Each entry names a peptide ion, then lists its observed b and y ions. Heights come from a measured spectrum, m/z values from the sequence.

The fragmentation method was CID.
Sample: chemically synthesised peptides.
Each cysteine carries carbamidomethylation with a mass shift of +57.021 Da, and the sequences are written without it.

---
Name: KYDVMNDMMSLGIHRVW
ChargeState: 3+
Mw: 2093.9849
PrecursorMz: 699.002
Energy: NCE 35
ms2:
- [205.097, 5, "y1"]
- [292.166, 4, "b2"]
- [299.166, 8, "y4(2+)"]
- [304.166, 3, "y2"]
- [319.154, 3, "b5(2+)"]
- [355.708, 3, "y5(2+)"]
- [384.219, 9, "y6(2+)"]
- [407.193, 4, "b3"]
- [433.689, 2, "b7(2+)"]
- [440.761, 6, "y7(2+)"]
- [460.267, 17, "y3"]
- [484.277, 8, "y8(2+)"]
- [499.210, 2, "b8(2+)"]
- [506.261, 4, "b4"]
- [549.797, 5, "y9(2+)"]
- [564.730, 3, "b9(2+)"]
- [597.326, 62, "y4"]
- [608.246, 4, "b10(2+)"]
- [615.318, 15, "y10(2+)"]
- [637.301, 12, "b5"]
- [664.788, 6, "b11(2+)"]
- [672.831, 8, "y11(2+)"]
- [710.410, 12, "y5"]
- [729.853, 7, "y12(2+)"]
- [749.841, 3, "b13(2+)"]
- [751.344, 4, "b6"]
- [767.431, 55, "y6"]
- [795.373, 21, "y13(2+)"]
- [818.370, 14, "b14(2+)"]
- [844.907, 23, "y14(2+)"]
- [866.371, 14, "b7"]
- [880.515, 12, "y7"]
- [896.421, 18, "b15(2+)"]
- [902.421, 45, "y15(2+)"]
- [945.955, 28, "b16(2+)"]
- [967.547, 17, "y8"]
- [983.952, 100, "y16(2+)"]
- [997.412, 11, "b8"]
- [1098.588, 5, "y9"]
- [1128.452, 6, "b9"]
- [1215.484, 7, "b10"]
- [1229.628, 2, "y10"]
- [1328.568, 2, "b11"]
- [1385.590, 4, "b12"]
- [1498.674, 2, "b13"]

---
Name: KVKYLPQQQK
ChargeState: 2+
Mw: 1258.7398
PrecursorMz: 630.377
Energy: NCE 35
ms2:
- [228.171, 17, "b2"]
- [275.171, 10, "y2"]
- [314.674, 1, "y5(2+)"]
- [316.710, 1, "b5(2+)"]
- [356.266, 20, "b3"]
- [371.216, 4, "y6(2+)"]
- [403.230, 9, "y3"]
- [493.295, 3, "b8(2+)"]
- [516.795, 97, "y8(2+)"]
- [519.329, 16, "b4"]
- [531.289, 7, "y4"]
- [557.324, 16, "b9(2+)"]
- [566.330, 94, "y9(2+)"]
- [729.466, 4, "b6"]
- [741.425, 71, "y6"]
- [857.524, 11, "b7"]
- [904.489, 100, "y7"]
- [985.583, 19, "b8"]
- [1032.584, 43, "y8"]
- [1113.641, 10, "b9"]
- [1131.652, 19, "y9"]

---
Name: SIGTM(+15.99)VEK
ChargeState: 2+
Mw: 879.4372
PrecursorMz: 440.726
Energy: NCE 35
ms2:
- [201.123, 24, "b2"]
- [258.145, 1, "b3"]
- [397.210, 2, "y7(2+)"]
- [623.307, 2, "y5"]
- [680.328, 100, "y6"]
- [734.339, 2, "b7"]

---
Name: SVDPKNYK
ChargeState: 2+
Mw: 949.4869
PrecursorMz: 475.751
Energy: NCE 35
ms2:
- [187.108, 34, "b2"]
- [276.661, 2, "y4(2+)"]
- [302.135, 39, "b3"]
- [310.176, 2, "y2"]
- [325.187, 69, "y5(2+)"]
- [382.701, 55, "y6(2+)"]
- [402.698, 2, "b7(2+)"]
- [424.219, 5, "y3"]
- [432.235, 10, "y7(2+)"]
- [527.282, 2, "b5"]
- [552.314, 4, "y4"]
- [641.325, 2, "b6"]
- [649.367, 100, "y5"]
- [764.394, 46, "y6"]
- [804.389, 5, "b7"]

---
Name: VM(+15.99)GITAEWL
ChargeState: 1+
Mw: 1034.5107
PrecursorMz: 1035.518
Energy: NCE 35
ms2:
- [304.133, 3, "b3"]
- [318.181, 7, "y2"]
- [417.217, 8, "b4"]
- [447.224, 3, "y3"]
- [518.261, 7, "y4"]
- [589.301, 21, "b6"]
- [619.309, 18, "y5"]
- [718.344, 59, "b7"]
- [732.393, 5, "y6"]
- [789.414, 5, "y7"]
- [904.423, 100, "b8"]
- [936.450, 2, "y8"]

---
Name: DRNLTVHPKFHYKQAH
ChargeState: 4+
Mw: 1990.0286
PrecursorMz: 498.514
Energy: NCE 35
ms2:
- [156.077, 13, "y1"]
- [227.114, 2, "y2"]
- [300.659, 4, "b5(2+)"]
- [310.824, 1, "y7(3+)"]
- [323.669, 18, "y5(2+)"]
- [355.172, 4, "y3"]
- [386.178, 22, "b3"]
- [392.198, 4, "y6(2+)"]
- [418.722, 44, "b7(2+)"]
- [431.560, 36, "y10(3+)"]
- [449.242, 22, "b11(3+)"]
- [464.583, 4, "y11(3+)"]
- [465.733, 18, "y7(2+)"]
- [467.249, 7, "b8(2+)"]
- [483.267, 27, "y4"]
- [503.597, 1, "b12(3+)"]
- [529.780, 7, "y8(2+)"]
- [531.296, 3, "b9(2+)"]
- [535.960, 1, "y13(3+)"]
- [546.295, 11, "b13(3+)"]
- [573.974, 9, "y14(3+)"]
- [578.307, 100, "y9(2+)"]
- [588.981, 10, "b14(3+)"]
- [600.310, 13, "b5"]
- [604.830, 2, "b10(2+)"]
- [612.660, 69, "b15(3+)"]
- [626.008, 2, "y15(3+)"]
- [646.331, 26, "y5"]
- [673.360, 29, "b11(2+)"]
- [696.370, 7, "y11(2+)"]
- [699.378, 60, "b6"]
- [746.894, 2, "y12(2+)"]
- [754.891, 6, "b12(2+)"]
- [783.390, 4, "y6"]
- [818.939, 3, "b13(2+)"]
- [836.437, 15, "b7"]
- [930.458, 6, "y7"]
- [1058.553, 1, "y8"]

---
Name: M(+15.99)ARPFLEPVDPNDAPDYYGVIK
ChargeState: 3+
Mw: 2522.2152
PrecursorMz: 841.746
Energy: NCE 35
ms2:
- [416.287, 4, "y4"]
- [477.750, 5, "y8(2+)"]
- [479.744, 5, "b8(2+)"]
- [513.269, 5, "y9(2+)"]
- [529.279, 5, "b9(2+)"]
- [579.350, 4, "y5"]
- [586.792, 9, "b10(2+)"]
- [619.302, 4, "b5"]
- [635.318, 4, "b11(2+)"]
- [676.330, 67, "y12(2+)"]
- [692.340, 5, "b12(2+)"]
- [732.386, 11, "b6"]
- [733.844, 56, "y13(2+)"]
- [742.413, 4, "y6"]
- [749.853, 9, "b13(2+)"]
- [785.372, 100, "b14(2+)"]
- [831.904, 40, "y15(2+)"]
- [861.429, 46, "b7"]
- [896.425, 9, "y16(2+)"]
- [954.493, 67, "y8"]
- [972.943, 4, "b17(2+)"]
- [1025.530, 16, "y9"]
- [1026.502, 7, "y18(2+)"]
- [1054.475, 7, "b18(2+)"]
- [1057.550, 28, "b9"]
- [1075.028, 4, "y19(2+)"]
- [1132.520, 14, "b20(2+)"]
- [1140.557, 9, "y10"]
- [1172.577, 46, "b10"]
- [1189.062, 5, "b21(2+)"]
- [1254.600, 4, "y11"]
- [1351.653, 12, "y12"]
- [1466.680, 5, "y13"]
- [1569.737, 2, "b14"]

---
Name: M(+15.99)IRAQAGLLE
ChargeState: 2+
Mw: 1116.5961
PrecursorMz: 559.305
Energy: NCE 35
ms2:
- [261.145, 21, "y2"]
- [372.695, 2, "b7(2+)"]
- [374.229, 2, "y3"]
- [417.228, 3, "b3"]
- [429.237, 45, "b8(2+)"]
- [431.250, 4, "y4"]
- [485.779, 100, "b9(2+)"]
- [488.265, 4, "b4"]
- [502.287, 5, "y5"]
- [616.324, 6, "b5"]
- [630.346, 1, "y6"]
- [687.361, 8, "b6"]
- [701.383, 3, "y7"]
- [744.382, 6, "b7"]
- [857.466, 69, "b8"]
- [970.550, 11, "b9"]

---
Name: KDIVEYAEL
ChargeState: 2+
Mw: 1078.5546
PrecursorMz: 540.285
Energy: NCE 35
ms2:
- [244.129, 3, "b2"]
- [261.145, 9, "y2"]
- [332.182, 10, "y3"]
- [357.213, 7, "b3"]
- [374.697, 1, "b6(2+)"]
- [410.216, 9, "b7(2+)"]
- [456.282, 32, "b4"]
- [474.737, 53, "b8(2+)"]
- [495.245, 36, "y4"]
- [585.324, 45, "b5"]
- [624.288, 25, "y5"]
- [723.356, 6, "y6"]
- [748.388, 28, "b6"]
- [819.425, 42, "b7"]
- [836.440, 1, "y7"]
- [948.467, 100, "b8"]
- [951.467, 1, "y8"]

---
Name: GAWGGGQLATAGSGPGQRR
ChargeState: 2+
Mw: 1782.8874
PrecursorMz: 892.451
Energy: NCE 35
ms2:
- [315.145, 3, "b3"]
- [372.167, 10, "b4"]
- [429.188, 3, "b5"]
- [443.236, 3, "y9(2+)"]
- [459.279, 3, "y3"]
- [486.210, 17, "b6"]
- [493.760, 7, "y10(2+)"]
- [529.279, 7, "y11(2+)"]
- [585.821, 13, "y12(2+)"]
- [613.353, 17, "y5"]
- [614.268, 17, "b7"]
- [649.850, 7, "y13(2+)"]
- [670.374, 27, "y6"]
- [678.361, 20, "y14(2+)"]
- [706.871, 23, "y15(2+)"]
- [727.352, 27, "b8"]
- [735.382, 40, "y16(2+)"]
- [757.406, 7, "y7"]
- [798.389, 57, "b9"]
- [814.428, 17, "y8"]
- [828.422, 100, "y17(2+)"]
- [863.940, 17, "y18(2+)"]
- [885.465, 13, "y9"]
- [970.474, 50, "b11"]
- [986.513, 13, "y10"]
- [1027.496, 7, "b12"]
- [1057.550, 13, "y11"]
- [1171.549, 13, "b14"]
- [1453.682, 17, "b17"]
- [1609.783, 47, "b18"]

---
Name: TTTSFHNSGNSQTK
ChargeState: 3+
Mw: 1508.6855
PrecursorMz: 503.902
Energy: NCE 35
ms2:
- [203.103, 5, "b2"]
- [486.728, 9, "y9(2+)"]
- [560.263, 4, "y10(2+)"]
- [603.779, 10, "y11(2+)"]
- [654.302, 100, "y12(2+)"]
- [704.826, 4, "y13(2+)"]